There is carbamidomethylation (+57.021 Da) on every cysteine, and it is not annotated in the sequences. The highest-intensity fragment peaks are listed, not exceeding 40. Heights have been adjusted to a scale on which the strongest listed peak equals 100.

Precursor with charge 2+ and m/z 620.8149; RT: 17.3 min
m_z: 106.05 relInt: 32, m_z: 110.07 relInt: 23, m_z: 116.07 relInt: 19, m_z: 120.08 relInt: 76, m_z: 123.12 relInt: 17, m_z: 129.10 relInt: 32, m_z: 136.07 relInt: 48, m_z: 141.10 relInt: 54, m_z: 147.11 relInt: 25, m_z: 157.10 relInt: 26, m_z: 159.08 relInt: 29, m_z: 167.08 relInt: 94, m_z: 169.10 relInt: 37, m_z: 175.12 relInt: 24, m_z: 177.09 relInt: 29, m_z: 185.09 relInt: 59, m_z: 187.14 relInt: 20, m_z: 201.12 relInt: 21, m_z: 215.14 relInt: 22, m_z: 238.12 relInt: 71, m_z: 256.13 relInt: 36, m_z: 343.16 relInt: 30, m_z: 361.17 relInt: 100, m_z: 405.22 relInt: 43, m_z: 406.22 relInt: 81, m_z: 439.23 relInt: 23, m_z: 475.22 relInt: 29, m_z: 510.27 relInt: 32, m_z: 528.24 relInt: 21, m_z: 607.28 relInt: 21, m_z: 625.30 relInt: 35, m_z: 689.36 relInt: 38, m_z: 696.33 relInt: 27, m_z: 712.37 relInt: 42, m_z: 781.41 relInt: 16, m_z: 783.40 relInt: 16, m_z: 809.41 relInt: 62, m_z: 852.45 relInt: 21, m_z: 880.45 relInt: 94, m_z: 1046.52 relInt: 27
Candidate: APPPFADLAPSAS (98%)
Modified residues: none | Elemental formula: C57H85N13O18 | Monoisotopic mass: 1239.6136 Da | Error: +1.4 ppm | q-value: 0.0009 | Organism: Dictyostelium discoideum | Stretches of unproven order: A1-P2, P3-D7, P10-S11
Fragment assignments: 361.17 -> y4, 880.45 -> b9, 167.08 -> int(PS-H2O), 120.08 -> F immonium, 238.12 -> int(APS-H2O), 809.41 -> b8, 185.09 -> int(PS), 141.10 -> a2, 169.10 -> b2, 256.13 -> int(APS), 625.30 -> int(PPPFAD), 106.05 -> y1, 343.16 -> y4-H2O, 177.09 -> y2, 159.08 -> y2-H2O, 696.33 -> b7, 1046.52 -> b11-H2O, 157.10 -> int(PS-CO), 439.23 -> int(PPPF), 528.24 -> int(PPFAD), 781.41 -> a8

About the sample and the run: The study covers Dictyostelium discoideum and Salmonella enterica subsp. enterica serovar Typhimurium str. 14028S. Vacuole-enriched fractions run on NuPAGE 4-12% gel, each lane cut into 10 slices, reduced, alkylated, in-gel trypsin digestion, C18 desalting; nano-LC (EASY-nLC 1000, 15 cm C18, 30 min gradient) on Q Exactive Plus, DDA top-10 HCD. The sample: fraction: gel slice 6. Proteolysis was carried out with trypsin. Fragmentation method: HCD.